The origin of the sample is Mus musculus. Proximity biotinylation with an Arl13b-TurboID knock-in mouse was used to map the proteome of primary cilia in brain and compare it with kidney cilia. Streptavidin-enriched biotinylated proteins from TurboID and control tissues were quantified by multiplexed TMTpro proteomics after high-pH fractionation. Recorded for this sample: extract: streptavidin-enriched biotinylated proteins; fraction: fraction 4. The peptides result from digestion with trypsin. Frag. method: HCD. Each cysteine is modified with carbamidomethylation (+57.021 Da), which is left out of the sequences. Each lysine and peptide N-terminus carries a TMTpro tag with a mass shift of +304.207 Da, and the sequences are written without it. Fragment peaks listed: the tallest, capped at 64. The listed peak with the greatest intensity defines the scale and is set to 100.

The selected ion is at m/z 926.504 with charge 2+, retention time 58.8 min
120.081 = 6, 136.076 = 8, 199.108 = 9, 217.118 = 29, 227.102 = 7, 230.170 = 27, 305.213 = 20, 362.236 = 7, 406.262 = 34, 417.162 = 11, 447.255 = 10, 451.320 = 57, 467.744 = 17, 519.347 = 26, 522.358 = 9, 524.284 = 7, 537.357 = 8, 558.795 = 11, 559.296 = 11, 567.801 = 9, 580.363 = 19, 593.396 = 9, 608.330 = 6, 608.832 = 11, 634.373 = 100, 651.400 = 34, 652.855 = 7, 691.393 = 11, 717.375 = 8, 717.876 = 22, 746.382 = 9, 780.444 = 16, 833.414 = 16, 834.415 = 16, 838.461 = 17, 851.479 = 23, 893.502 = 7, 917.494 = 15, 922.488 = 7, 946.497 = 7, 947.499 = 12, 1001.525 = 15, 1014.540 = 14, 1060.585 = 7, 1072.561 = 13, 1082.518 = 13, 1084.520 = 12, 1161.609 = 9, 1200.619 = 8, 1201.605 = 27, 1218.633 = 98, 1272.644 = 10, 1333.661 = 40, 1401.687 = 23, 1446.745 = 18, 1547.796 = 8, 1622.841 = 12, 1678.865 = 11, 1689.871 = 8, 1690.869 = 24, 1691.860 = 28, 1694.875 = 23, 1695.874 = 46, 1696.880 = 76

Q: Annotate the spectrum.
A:
451.320  y1 +K
580.363  y2 +E
651.400  y3 +A
780.444  y4 +E
851.479  y5 +A
1014.540  y6 +Y
1161.609  y7 +F
1218.633  y8 +G
1333.661  y9 +N(deam)
1446.745  y10 +L
406.262  b1 +T
519.347  b2 +L
634.373  b3 +N(deam)
691.393  b4 +G
838.461  b5 +F
1001.525  b6 +Y
1072.561  b7 +A
1201.605  b8 +E
1272.644  b9 +A
1401.687  b10 +E
1200.619  y8-H2O
917.494  prec-H2O^2+
120.081  imm(F)
136.076  imm(Y)
305.213  whole tag

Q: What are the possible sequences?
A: TLN(deam)GFYAEAEK (confidence 99%)

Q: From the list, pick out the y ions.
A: y1, y2, y3, y4, y5, y6, y7, y8, y9 and y10.